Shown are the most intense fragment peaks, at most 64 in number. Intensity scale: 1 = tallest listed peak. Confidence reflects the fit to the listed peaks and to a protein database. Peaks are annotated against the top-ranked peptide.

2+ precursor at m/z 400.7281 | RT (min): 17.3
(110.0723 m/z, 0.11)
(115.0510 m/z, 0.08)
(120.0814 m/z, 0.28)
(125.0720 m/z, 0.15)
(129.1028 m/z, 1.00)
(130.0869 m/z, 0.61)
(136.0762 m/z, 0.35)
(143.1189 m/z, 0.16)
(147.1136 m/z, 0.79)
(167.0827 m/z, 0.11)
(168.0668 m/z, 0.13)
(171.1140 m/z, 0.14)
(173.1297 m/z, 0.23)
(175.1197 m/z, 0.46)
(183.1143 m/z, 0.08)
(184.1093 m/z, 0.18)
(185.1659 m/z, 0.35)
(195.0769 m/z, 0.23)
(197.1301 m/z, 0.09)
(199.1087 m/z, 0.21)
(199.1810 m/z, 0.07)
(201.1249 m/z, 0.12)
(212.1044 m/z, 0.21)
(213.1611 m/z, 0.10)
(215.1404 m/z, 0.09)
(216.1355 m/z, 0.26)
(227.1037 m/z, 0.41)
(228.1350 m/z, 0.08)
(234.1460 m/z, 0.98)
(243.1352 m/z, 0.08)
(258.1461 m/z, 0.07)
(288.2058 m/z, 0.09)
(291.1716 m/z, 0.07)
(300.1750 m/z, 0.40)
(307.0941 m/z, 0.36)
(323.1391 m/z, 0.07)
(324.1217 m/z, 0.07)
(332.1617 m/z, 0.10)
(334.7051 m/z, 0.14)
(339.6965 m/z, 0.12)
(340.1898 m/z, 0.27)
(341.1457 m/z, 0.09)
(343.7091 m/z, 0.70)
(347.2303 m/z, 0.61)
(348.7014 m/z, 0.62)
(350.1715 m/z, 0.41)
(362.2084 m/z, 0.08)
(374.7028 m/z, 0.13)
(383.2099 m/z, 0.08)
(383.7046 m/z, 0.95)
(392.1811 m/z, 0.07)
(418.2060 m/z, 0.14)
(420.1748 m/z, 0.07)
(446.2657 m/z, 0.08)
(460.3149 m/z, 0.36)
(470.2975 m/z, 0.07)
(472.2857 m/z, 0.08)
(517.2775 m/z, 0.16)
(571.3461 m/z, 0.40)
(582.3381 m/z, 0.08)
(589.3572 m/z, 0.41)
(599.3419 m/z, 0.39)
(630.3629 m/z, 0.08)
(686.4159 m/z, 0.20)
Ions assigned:
y1-18: 129.1028
y2: 234.1460
y1: 147.1136
y6^2: 343.7091
y1-17: 130.0869
y3: 347.2303
y5: 589.3572
y5-18: 571.3461
y4: 460.3149
int PEI: 340.1898
y2-18: 216.1355
b2-17: 195.0769
b2: 212.1044
y6: 686.4159
a2: 184.1093
y6-18^2: 334.7051
b3: 341.1457
b3-17: 324.1217
b3-18: 323.1391
Candidate: NPEILSK (confidence 99%)
Formula: C35H61N9O12 | Mass error: -2.9 ppm | Share of listed intensity explained: 47% | Order not shown by the fragments: none

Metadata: The proteins were cleaved with trypsin. Fragmentation: HCD.